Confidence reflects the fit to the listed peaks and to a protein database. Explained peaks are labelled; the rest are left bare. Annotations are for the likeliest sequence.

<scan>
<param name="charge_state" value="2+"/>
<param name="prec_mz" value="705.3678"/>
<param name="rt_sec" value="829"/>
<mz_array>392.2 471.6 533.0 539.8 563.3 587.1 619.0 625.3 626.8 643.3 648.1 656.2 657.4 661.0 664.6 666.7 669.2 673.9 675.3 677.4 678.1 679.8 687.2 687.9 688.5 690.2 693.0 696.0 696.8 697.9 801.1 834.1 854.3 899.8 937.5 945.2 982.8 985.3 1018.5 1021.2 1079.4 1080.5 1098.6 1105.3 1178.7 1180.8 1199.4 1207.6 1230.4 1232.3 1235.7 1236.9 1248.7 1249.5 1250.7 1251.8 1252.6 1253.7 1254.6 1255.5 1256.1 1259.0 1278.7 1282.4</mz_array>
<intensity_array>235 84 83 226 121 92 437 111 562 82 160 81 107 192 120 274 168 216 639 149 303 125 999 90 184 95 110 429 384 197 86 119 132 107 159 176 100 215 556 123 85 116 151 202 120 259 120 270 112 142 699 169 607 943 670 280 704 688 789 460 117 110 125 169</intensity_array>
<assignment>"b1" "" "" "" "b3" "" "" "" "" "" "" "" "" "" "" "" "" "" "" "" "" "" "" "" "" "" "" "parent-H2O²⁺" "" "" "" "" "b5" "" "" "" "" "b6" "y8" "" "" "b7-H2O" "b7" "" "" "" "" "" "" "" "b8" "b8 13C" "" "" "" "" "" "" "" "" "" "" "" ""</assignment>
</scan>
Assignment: [+304.2071]-SGNQYMLHR (high)
Modified residues: a TMTpro tag on the N-terminus | Elemental formula: C54[13C]7H97N17[15N]2O17S | Monoisotopic mass: 1408.7206 Da | Intensity explained: 17% | Cleavages seen: 6 of 8 | Taxon: Mus musculus | Order not shown by the fragments: G2-N3, Q4-Y5

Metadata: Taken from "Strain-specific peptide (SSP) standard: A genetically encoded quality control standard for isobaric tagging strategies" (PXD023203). Species of origin: Mus musculus. A TMTpro 16-plex reference sample built from liver proteomes of eight genetically divergent mouse strains serves as a standard to measure reporter-ion interference, using peptides carrying strain-specific missense variants. The same mixed standard was injected in triplicate with three acquisition methods (high-resolution MS2, SPS-MS3, real-time-search MS3), each with and without FAIMS ion mobility. The sample: material: liver; mixed channels: liver from 8 mouse strains (129S1/SvImJ, A/J, C57BL/6J, CAST/EiJ, NOD/ShiLtJ, NZO/HlLtJ, PWK/PhJ, WSB/EiJ). Digestion of the proteins employed trypsin. The instrument in this experiment was Orbitrap Eclipse; ions were fragmented by CID. MS2 resolution: low (0.5 m/z tolerance).